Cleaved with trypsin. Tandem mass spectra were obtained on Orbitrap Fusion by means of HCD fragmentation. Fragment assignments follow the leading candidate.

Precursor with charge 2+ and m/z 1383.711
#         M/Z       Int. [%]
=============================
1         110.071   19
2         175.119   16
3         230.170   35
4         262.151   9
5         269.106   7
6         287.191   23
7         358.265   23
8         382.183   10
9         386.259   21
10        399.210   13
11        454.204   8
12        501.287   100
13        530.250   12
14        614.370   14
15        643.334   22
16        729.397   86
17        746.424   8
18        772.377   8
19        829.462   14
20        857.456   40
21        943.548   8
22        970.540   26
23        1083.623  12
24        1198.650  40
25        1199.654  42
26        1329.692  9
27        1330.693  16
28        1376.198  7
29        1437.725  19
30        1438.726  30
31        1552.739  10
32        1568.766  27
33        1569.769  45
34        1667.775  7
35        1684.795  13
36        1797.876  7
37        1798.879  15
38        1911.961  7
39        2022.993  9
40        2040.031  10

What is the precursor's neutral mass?
2765.407 Da; that is (m/z − 1.00728) times 2.

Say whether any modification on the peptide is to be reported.
Yes, namely a TMT 6/10/11-plex tag on the N-terminus.

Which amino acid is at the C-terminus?
R, arginine.

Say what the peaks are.
175.119	y1
262.151	y2
399.210	y3
530.250	y4
643.334	y5
772.377	y6
1437.725	y12
1568.766	y13
287.191	b1
386.259	b2
501.287	b3
614.370	b4
729.397	b5
857.456	b6
970.540	b7
1083.623	b8
1198.650	b9
1329.692	b10
382.183	y3-NH3
358.265	a2
829.462	a6
269.106	int MH
454.204	int PNNQ
110.071	immonium H
230.170	intact tag
1199.654	b9 isotope
1438.726	y12 isotope
1569.769	y13 isotope

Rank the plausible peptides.
#1 [TMT6plex]-GVDLDQLLDMPNNQLVELMHSR: confident